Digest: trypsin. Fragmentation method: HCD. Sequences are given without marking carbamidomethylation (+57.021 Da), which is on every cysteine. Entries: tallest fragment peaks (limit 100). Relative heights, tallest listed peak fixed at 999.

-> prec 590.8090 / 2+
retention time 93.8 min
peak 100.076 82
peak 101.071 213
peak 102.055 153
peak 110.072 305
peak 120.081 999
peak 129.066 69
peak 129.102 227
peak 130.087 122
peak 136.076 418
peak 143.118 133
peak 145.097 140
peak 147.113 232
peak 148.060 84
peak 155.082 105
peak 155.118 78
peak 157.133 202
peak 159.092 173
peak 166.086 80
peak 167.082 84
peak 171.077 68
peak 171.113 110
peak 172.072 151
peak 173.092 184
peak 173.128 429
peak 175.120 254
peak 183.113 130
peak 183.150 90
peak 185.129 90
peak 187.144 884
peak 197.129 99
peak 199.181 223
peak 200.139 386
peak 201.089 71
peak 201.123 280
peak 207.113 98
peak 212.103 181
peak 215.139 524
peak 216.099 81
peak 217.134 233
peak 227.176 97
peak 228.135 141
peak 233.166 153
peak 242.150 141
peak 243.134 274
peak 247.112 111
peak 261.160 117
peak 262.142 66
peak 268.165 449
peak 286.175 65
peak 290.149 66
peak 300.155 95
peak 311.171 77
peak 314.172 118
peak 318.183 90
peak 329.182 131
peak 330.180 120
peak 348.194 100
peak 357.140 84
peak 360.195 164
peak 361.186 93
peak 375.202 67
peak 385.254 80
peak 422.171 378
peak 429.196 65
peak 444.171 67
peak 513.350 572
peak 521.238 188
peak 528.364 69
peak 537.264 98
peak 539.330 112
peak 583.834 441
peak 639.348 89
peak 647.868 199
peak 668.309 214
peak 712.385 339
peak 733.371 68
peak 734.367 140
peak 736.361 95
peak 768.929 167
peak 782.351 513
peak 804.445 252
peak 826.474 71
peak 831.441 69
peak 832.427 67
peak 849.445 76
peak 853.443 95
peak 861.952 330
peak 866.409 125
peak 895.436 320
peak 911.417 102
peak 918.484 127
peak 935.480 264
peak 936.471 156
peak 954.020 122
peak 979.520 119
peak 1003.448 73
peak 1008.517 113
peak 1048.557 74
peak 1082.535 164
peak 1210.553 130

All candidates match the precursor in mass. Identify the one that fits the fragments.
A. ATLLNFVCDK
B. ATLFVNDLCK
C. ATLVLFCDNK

Choice A, ATLLNFVCDK. Ion types: b and y; matched: 10 for A, 5 for B and 6 for C.

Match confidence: 99%
Assigned peaks: 120.081 (immonium F), 129.102 (y1-18), 130.087 (y1-17), 145.097 (a2), 147.113 (y1), 155.082 (b2-18), 173.092 (b2), 262.142 (y2), 268.165 (b3-18), 286.175 (b3), 361.186 (internal-NFV), 375.202 (internal-LNF), 422.171 (y3), 521.238 (y4), 668.309 (y5), 782.351 (y6), 895.436 (y7), 1008.517 (y8)